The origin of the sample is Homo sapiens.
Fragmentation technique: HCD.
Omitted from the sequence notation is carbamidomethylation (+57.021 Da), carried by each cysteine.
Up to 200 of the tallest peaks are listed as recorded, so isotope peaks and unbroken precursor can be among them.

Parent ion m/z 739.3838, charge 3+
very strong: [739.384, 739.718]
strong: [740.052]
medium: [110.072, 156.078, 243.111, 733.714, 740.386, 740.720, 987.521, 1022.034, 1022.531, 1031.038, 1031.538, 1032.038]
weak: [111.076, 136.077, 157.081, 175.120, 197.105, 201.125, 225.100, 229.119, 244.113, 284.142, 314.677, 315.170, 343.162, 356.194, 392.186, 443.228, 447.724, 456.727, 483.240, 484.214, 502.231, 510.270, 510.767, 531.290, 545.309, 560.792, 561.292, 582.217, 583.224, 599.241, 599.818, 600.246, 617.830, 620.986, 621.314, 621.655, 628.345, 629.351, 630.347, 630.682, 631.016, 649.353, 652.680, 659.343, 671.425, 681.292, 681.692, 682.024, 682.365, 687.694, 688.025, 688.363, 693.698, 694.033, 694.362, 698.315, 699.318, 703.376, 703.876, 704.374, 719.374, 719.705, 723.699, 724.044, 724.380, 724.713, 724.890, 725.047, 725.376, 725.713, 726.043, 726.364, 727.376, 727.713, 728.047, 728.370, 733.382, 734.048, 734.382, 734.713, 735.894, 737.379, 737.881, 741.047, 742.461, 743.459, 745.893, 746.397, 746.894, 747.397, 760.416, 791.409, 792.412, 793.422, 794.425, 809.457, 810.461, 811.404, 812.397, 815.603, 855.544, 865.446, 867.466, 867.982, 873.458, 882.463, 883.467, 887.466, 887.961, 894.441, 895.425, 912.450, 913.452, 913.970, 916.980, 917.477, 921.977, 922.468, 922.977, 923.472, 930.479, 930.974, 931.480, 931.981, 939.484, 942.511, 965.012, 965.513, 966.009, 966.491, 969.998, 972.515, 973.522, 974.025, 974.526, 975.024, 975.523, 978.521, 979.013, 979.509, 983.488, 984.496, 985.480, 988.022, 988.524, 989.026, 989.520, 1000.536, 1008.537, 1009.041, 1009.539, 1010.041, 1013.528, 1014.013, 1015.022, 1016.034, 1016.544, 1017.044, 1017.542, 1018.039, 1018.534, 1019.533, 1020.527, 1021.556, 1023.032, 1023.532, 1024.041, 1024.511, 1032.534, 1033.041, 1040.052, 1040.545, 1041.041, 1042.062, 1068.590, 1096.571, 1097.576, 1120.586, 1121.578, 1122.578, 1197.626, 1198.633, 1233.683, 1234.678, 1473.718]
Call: [Gln->pyro-Glu]-QTDRDVITALTHRPWSLSH (0.99)
PTMs: cyclisation to pyroglutamate on the N-terminus | Theoretical neutral mass: 2215.1134 Da | Precursor error: +7.3 ppm | Matched intensity: 79% | Bond coverage: 15 of 18 | Protein: Glycerophosphodiester phosphodiesterase 1 (GDE1, Q9NZC3) | Species: Homo sapiens | Measured neutral mass: 2215.130 Da | Order not shown by the fragments: Q1-D3, P14-W15
Ions assigned: 110.072 is imm. H; 111.076 is imm. H+i; 156.078 is y1; 157.081 is y1+i; 201.125 is int SL; 225.100 is y2-H2O; 243.111 is y2; 244.113 is y2+i; 284.142 is int PW; 356.194 is y3; 443.228 is y4; 447.724 is b8-H2O^2; 456.727 is b8^2; 483.240 is b9-H2O^2; 484.214 is b4; 510.270 is y8^2; 510.767 is y8^2+i; 560.792 is y9^2; 561.292 is y9^2+i; 582.217 is b5-NH3; 599.241 is b5; 600.246 is b5+i; 630.347 is y16^3; 630.682 is y16^3+i; 631.016 is y16^3+2i; 681.292 is b6-NH3; 698.315 is b6; 699.318 is b6+i; 703.376 is y12^2; 726.364 is y6; 733.382 is p-H2O^3; 733.714 is p-NH3^3; 734.048 is p-NH3^3+i; 734.382 is p-NH3^3+2i; 734.713 is p-NH3^3+3i; 737.379 is b13-NH3^2; 737.881 is b13-NH3^2+i; 739.384 is p^3; 739.718 is p^3+i; 740.052 is p^3+2i; 740.386 is p^3+3i; 745.893 is b13^2; 746.397 is b13^2+i; 746.894 is b13^2+2i; 747.397 is b13^2+3i; 809.457 is y14^2; 811.404 is b7; 865.446 is y7-NH3; 882.463 is y7; 883.467 is y7+i; 887.466 is b15^2; 887.961 is b15^2+i; 894.441 is b8-H2O; 895.425 is b8-NH3; 912.450 is b8; 913.452 is b8+i; 921.977 is b16-H2O^2; 922.468 is b16-NH3^2; 922.977 is b16-NH3^2+i; 923.472 is b16-NH3^2+2i; 930.974 is b16^2; 931.480 is b16^2+i; 931.981 is b16^2+2i; 978.521 is b17-H2O^2; 979.013 is b17-NH3^2; 979.509 is b17-NH3^2+i; 983.488 is b9; 984.496 is b9+i; 987.521 is b17^2; 988.022 is b17^2+i; 988.524 is b17^2+2i; 989.026 is b17^2+3i; 1019.533 is y8; 1020.527 is y8+i; 1022.034 is b18-H2O^2; 1022.531 is b18-H2O^2+i; 1023.032 is b18-H2O^2+2i; 1023.532 is b18-H2O^2+3i; 1031.038 is b18^2; 1031.538 is b18^2+i; 1032.038 is b18^2+2i; 1032.534 is b18^2+3i; 1096.571 is b10; 1097.576 is b10+i; 1120.586 is y9; 1197.626 is b11; 1198.633 is b11+i